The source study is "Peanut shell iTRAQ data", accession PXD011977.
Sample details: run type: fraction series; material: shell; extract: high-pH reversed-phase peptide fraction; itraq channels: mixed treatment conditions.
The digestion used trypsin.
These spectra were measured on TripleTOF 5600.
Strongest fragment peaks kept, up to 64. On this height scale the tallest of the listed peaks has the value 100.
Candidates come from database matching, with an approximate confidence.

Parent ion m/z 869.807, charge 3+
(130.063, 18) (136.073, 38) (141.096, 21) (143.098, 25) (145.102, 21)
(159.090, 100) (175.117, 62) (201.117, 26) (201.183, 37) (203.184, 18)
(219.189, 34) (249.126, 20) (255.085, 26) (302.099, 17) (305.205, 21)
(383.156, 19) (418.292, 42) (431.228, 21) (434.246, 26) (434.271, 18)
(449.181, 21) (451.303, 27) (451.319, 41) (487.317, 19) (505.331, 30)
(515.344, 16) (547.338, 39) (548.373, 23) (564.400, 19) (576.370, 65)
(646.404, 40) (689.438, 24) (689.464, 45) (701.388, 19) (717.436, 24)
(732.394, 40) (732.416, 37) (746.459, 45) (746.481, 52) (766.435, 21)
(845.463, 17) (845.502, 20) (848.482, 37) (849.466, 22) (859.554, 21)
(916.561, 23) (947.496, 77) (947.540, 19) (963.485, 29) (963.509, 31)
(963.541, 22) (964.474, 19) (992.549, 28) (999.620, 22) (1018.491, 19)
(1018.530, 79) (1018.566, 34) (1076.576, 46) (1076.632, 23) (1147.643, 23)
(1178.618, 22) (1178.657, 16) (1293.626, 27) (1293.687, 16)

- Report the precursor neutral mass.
  The value is 2606.399 Da, the product of (m/z − 1.00728) and 3.

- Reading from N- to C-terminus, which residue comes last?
  Arginine, i.e. R.

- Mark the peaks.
  159.09 = Imm-W | 576.37 = b3 | 175.12 = y1 | 746.48 = b5 | 1076.58 = y8 | 418.29 = b1 | 848.48 = y6 | 963.51 = y7 | 505.33 = b2 | 689.44 = b4 | 1147.64 = y9 | 548.37 = a3 | 916.56 = b7 | 999.62 = b8-18 | 449.18 = int. DFW | 859.55 = b6 | 487.32 = b2-18

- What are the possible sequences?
  * [iTRAQ8plex]-ISAIGLGTVDDNAIDFWNIIR | confident

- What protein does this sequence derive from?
  Phosphoinositide phosphatase SAC9 (Ahy_A03g011431, A0A445DQQ3), residues 1108 to 1128.

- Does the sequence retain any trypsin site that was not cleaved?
  No missed cleavages.

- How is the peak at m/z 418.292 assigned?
  The peak at m/z 418.292 is b1: the first residue (I), charge 1+.

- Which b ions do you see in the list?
  b1, b2, b3, b4, b5, b6 and b7.